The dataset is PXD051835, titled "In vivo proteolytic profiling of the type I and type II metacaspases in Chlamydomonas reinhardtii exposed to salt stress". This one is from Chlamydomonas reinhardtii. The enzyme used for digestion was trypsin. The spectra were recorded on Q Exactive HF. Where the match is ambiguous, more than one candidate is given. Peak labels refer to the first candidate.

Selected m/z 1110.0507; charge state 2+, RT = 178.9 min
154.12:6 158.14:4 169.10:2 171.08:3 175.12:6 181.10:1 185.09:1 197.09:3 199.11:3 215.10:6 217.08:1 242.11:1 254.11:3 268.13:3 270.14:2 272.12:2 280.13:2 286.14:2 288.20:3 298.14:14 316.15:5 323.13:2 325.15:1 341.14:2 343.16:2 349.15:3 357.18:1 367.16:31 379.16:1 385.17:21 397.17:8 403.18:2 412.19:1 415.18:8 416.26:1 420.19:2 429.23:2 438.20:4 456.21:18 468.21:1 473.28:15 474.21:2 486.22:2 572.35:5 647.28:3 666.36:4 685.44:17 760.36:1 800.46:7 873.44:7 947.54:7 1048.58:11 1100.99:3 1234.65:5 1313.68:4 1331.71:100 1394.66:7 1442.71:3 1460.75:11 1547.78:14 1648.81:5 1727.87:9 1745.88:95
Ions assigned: int. AP (169.10) | y1 (175.12) | int. PT-H2O (181.10) | b2-H2O (197.09) | int. PT (199.11) | b2 (215.10) | int. SE (217.08) | int. PTS-H2O (268.13) | int. APT (270.14) | int. PTS (286.14) | y2 (288.20) | b3-H2O (298.14) | b3 (316.15) | int. TSAP (357.18) | b4-H2O (385.17) | b4 (403.18) | int. PTSE (415.18) | y3 (416.26) | b5-H2O (456.21) | y4 (473.28) | b5 (474.21) | y5 (572.35) | int. PWTFD (647.28) | y11^2+ (666.36) | y6 (685.44) | int. PWTFDL (760.36) | y7 (800.46) | y15^2+ (873.44) | y8 (947.54) | y9 (1048.58) | y10 (1234.65) | y11 (1331.71) | y12 (1460.75) | y13 (1547.78) | y15-H2O (1727.87) | y15 (1745.88)
Best match: [Acetyl]-ATTSAPTSEPWTFDLVGQLR (prob. 99%)
Modifications: acetylation on the N-terminus
Molecular formula: C99H151N25O33
Calculated mass: 2218.0906 Da
Precursor mass error: -1.7 ppm
Backbone bonds with an ion: 17 of 19
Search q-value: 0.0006
Organism: Chlamydomonas reinhardtii
Residues the ladder does not order: A1-T2, P6-T7